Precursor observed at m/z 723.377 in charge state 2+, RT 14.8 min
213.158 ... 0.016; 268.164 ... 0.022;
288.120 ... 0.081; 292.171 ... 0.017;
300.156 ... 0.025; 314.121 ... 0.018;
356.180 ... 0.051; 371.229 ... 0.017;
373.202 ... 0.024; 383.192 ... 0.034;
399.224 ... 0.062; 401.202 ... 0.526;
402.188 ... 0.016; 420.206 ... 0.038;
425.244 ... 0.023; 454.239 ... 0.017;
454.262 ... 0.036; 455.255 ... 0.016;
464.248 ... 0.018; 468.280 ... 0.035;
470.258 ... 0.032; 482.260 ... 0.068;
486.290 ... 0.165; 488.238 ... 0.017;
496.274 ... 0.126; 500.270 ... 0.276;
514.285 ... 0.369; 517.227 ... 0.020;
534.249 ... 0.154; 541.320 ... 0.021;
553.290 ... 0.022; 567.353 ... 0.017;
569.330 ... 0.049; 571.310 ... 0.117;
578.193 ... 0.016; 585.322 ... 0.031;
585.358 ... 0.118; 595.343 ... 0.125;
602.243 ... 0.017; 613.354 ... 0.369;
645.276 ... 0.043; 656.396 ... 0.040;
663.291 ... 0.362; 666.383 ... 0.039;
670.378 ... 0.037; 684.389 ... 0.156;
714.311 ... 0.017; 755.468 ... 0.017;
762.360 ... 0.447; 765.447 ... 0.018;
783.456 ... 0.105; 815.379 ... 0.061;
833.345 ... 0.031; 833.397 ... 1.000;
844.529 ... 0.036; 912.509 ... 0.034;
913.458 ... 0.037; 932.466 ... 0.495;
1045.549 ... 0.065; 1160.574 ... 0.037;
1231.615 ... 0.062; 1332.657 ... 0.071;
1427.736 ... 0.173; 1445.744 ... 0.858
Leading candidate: ITADLVAVENESGK 0.99
Modified residues: none
Formula: C61H104N16O24
Monoisotopic mass: 1444.7409 Da
Intensity explained: 82%
Bonds covered: 10 of 13
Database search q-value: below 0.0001
Taxon: Saccharomyces cerevisiae
Neutral mass: 1444.739 Da
Order not shown by the fragments: E11-K14
Explained peaks: 833.397 y8, 1445.744 precursor, 401.202 b4, 932.466 y9, 762.360 y7, 613.354 b6, 514.285 b5, 663.291 y6, 486.290 a5, 684.389 b7, 534.249 y5, 496.274 b5-H2O, 595.343 b6-H2O, 585.358 a6, 783.456 b8, 288.120 internal-TAD, 1332.657 y13, 1045.549 y10, 399.224 internal-ADLV, 1231.615 y12, 815.379 y8-H2O, 645.276 y6-H2O, 656.396 a7, 666.383 b7-H2O, 420.206 y4, 1160.574 y11, 383.192 b4-H2O, 300.156 internal-ADL, 268.164 b3-H2O, 517.227 y5-NH3, 765.447 b8-H2O, 755.468 a8, 213.158 internal-LV

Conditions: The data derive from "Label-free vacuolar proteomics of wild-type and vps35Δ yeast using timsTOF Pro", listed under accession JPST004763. Sample: Saccharomyces cerevisiae. Sample details: strain: BY4741; material: isolated vacuoles; genotype: wild type; time: stationary phase. Enzymatic digestion was performed using trypsin. Instrument = timsTOF Pro.